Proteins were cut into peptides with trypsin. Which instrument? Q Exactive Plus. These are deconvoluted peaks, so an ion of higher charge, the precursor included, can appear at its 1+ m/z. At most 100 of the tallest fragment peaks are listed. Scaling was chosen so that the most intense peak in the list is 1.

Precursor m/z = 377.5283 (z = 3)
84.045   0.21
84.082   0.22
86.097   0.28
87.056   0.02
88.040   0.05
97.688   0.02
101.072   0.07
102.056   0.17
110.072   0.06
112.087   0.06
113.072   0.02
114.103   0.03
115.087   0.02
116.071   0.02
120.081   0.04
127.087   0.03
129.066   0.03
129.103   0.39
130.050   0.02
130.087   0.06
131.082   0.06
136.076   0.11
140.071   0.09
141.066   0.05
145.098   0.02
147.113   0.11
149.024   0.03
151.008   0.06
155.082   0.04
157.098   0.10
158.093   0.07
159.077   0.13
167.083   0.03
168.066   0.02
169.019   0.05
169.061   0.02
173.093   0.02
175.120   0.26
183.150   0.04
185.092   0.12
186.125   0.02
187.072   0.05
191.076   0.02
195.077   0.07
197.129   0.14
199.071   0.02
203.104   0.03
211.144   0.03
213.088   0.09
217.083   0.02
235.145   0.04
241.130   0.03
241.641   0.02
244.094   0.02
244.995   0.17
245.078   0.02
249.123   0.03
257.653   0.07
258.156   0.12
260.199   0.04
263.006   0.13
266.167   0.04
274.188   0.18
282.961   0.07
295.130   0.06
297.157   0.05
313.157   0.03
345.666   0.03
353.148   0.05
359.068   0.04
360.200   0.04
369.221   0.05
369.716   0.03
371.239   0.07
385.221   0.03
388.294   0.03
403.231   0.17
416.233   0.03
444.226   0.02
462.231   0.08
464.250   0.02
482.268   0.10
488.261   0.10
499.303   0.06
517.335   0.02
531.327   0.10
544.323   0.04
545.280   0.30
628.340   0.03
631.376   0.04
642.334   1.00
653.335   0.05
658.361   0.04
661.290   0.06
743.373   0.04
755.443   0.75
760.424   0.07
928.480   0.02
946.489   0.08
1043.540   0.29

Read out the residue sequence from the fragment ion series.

Precursor at m/z 377.5283 and 3+, hence neutral mass 1129.563 Da.

The y series goes from the C-terminus, and its starting value is water plus a proton (19.018):
y1 147.113: +128.095 = K
y2 260.199: +113.086 = L/I
y3 388.294: +128.095 = K
y4 517.335: +129.041 = E
y5 631.376: +114.041 = N
y6 760.424: +129.048 = E
y ion 946.489: +186.065 = a gap consistent with W, or A + D, or E + G
y ion 1043.540: +97.051 = P
Interval from the last y ion to the full peptide (MH+): 87.03 = S

Partial sequence: SP(186.065 Da)ENEKLK. Mass does not tell L from I, so L stands for either.

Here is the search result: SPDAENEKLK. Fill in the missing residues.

186.065: DA, 186.064 by calculation
Peptide mass: 1129.562 Da (calculated).

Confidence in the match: 99%
Peak labels: y1-H2O 129.10 | y9 1043.54 | imm L/I 86.10 | imm K-NH3 84.08 | imm E-H2O 84.05 | imm E 102.06 | b2 185.09 | y1 147.11 | a2 157.10 | y8 946.49 | y6 760.42 | y1-NH3 130.09 | b4-H2O 353.15 | imm D 88.04 | y2 260.20 | y5 631.38 | b2-H2O 167.08 | y3 388.29 | y7 2+ 416.23 | imm N 87.06 | y4 517.34 | y8-H2O 928.48